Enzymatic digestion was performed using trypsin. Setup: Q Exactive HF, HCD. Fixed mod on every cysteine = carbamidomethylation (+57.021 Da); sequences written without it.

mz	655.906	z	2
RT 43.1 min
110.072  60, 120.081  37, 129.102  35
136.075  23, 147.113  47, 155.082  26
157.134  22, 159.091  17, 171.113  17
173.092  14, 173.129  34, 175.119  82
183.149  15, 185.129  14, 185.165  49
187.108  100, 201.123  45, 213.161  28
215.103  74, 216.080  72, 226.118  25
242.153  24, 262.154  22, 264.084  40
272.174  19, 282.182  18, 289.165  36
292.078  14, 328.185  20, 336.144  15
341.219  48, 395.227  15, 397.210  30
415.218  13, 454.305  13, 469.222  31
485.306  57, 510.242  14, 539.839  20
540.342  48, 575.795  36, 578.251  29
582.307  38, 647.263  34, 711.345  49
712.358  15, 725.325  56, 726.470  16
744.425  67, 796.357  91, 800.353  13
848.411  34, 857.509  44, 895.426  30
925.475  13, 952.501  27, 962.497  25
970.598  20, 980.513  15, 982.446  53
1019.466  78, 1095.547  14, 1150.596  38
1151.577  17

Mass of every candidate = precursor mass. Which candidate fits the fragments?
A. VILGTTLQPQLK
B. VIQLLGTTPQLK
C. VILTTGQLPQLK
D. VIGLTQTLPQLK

Answer: B

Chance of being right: 99%
Fragment ions: 129.10 y1-H2O, 147.11 y1, 185.17 a2, 213.16 b2, 341.22 b3, 454.31 b4, 485.31 y4, 744.43 y7, 857.51 y8, 970.60 y9
Probable second peptide in the scan: DVLSVAFSSDNR, charge 2, m/z 655.32; its peaks: 175.12 y1, 215.10 b2, 289.17 y2, 328.19 b3, 415.22 b4, 578.25 y5, 725.33 y6, 796.36 y7, 895.43 y8, 1095.55 y10